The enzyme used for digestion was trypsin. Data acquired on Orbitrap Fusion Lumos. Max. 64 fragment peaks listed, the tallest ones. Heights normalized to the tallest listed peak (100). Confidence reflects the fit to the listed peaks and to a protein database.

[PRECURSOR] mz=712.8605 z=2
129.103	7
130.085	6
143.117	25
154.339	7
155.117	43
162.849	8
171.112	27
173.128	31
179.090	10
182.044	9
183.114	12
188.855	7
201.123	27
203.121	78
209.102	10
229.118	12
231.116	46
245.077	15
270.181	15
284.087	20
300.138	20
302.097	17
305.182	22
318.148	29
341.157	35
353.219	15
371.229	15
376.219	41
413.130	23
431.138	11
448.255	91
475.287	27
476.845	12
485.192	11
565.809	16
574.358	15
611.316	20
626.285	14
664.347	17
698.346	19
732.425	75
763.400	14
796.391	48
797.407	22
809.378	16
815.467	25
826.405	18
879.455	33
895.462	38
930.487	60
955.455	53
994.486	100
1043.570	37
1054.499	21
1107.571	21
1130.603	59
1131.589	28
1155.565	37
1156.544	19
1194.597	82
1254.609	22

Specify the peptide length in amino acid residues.
The peptide has 14 residues.

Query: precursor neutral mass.
Applying (m/z − 1.00728) × 2 yields 1423.706 Da.

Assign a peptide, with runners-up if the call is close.
VMSLDM[+15.9949]GTVVAGTK 99%

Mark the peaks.
y1-H2O (129.10) | y1-NH3 (130.09) | a2 (203.12) | b2 (231.12) | b3-H2O (300.14) | y3 (305.18) | b3 (318.15) | y4 (376.22) | y5 (475.29) | y6 (574.36) | y8 (732.43) | y9-CH4SO (815.47) | y9 (879.46) | y10-CH4SO (930.49) | y10 (994.49) | y11-CH4SO (1043.57) | y11 (1107.57) | y12-CH4SO (1130.60) | y12 (1194.60)
Likely co-fragmented peptide: AVVTVEQSYPGFK (2+), giving b2 (171.11) | b3 (270.18) | b4 (371.23) | y4 (448.26) | y5 (611.32) | y6 (698.35) | y7 (826.41) | y8 (955.46) | y10 (1155.57)